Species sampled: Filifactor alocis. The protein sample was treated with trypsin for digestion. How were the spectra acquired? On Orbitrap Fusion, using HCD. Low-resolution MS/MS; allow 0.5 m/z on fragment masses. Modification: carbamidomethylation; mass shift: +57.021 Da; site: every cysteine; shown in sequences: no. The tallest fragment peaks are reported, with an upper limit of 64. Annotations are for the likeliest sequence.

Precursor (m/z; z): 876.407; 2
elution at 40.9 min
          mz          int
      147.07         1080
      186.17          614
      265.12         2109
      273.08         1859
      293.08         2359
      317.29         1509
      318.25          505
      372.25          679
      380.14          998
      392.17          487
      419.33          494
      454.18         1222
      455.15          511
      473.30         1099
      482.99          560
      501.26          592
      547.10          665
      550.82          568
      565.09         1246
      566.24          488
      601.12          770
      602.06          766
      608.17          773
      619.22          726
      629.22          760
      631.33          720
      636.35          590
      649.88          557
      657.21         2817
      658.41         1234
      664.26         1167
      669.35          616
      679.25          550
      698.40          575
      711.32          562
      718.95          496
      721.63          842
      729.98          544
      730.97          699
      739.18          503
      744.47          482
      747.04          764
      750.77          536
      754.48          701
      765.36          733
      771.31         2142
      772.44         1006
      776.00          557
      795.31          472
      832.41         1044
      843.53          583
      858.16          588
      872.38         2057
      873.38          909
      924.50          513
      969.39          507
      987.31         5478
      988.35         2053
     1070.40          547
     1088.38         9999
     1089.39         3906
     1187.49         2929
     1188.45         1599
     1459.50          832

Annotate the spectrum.
- y(1), 147.07
- y(3), 317.29
- y(6), 657.21
- y(7), 771.31
- y(8), 872.38
- y(9), 987.31
- y(10), 1088.38
- y(11), 1187.49
- y(14), 1459.50
- b(2), 293.08
- b(3), 380.14
- b(5), 565.09
- b(6), 664.26
- b(7), 765.36
- y(9)-H2O, 969.39
- y(10)-H2O, 1070.40
- b(5)-H2O, 547.10
- a(2), 265.12
- a(6), 636.35
- b(5) isotope, 566.24
- y(7) isotope, 772.44
- y(8) isotope, 873.38
- y(9) isotope, 988.35
- y(10) isotope, 1089.39
- y(11) isotope, 1188.45

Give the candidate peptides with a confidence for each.
YESGQVTDTNPNEGIK
P(correct): 0.99
Also possible: nothing close

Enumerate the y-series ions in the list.
y1, y3, y6, y7, y8, y9, y10, y11 and y14.

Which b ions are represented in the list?
b2, b3, b5, b6 and b7.

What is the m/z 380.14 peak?
The peak at m/z 380.14 is assigned to b(3), which represents the first 3 residues (YES), charge 1+.